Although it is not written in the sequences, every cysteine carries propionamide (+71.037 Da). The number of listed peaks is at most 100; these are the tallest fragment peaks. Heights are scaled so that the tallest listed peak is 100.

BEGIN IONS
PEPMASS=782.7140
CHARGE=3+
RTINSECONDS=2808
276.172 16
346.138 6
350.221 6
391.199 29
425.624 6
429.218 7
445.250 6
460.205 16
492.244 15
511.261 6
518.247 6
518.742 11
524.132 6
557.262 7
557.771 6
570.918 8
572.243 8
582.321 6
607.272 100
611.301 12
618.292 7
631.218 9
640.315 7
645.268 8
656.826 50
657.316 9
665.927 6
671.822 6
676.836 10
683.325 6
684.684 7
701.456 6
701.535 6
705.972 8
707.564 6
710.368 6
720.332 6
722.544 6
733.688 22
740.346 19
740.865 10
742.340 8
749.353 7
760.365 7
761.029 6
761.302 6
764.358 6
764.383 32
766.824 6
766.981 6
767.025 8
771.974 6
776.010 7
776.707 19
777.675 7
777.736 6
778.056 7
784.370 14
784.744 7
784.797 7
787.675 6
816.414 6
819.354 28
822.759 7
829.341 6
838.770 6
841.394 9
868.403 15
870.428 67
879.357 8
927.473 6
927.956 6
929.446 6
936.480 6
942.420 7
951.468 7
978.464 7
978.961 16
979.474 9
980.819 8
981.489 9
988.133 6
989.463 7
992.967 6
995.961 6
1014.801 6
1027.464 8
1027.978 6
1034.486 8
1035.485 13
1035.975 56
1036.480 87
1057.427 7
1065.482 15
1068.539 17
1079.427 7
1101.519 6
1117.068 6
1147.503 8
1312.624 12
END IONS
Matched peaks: 611.301: y5, 740.346: y6 +E, 868.403: y7 +Q, 981.489: y8 +L, 1068.539: y9 +S, 1312.624: y11 +PF, 656.826: y11++, 764.383: y13++ +SK, 870.428: y15++ +PD, 927.956: y16++ +D, 978.464: y17++ +T, 1035.975: y18++ +D, 733.688: y19+++ +K, 276.172: b2 +FK, 391.199: b3 +D, 492.244: b4 +T, 607.272: b5 +D, 819.354: b7 +PD, 1034.486: b9 +SK, 683.325: b12++ +PFS, 1027.464: y18-NH3++, 557.262: b10-H2O++, 776.707: precursor-H2O+++, 460.205: KDTD internal, 1036.480: y18++ M+1
Possible sequences:
1. FKDTDPDSKPFSLQETYEAK (confident, 99%)
Modified residues: none | Formula: C105H156N24O37 | Monoisotopic mass: 2345.1063 Da | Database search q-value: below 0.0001 | Observed mass: 2345.120 Da | Order not fixed by the main ion series: P6-D7, S8-K9, P10-F11, T16-K20

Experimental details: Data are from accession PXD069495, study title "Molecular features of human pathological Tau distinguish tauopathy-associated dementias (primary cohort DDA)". Species: Homo sapiens. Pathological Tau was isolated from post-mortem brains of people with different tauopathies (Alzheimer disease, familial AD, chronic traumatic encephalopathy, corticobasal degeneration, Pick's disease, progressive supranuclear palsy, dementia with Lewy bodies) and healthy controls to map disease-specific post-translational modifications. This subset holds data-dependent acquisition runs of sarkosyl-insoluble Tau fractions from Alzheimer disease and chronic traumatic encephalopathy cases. Experimental condition: material: cerebral cortex; clinical group: Alzheimer disease; extract: sarkosyl-insoluble fraction. The digestion used trypsin. Data were collected on timsTOF Pro.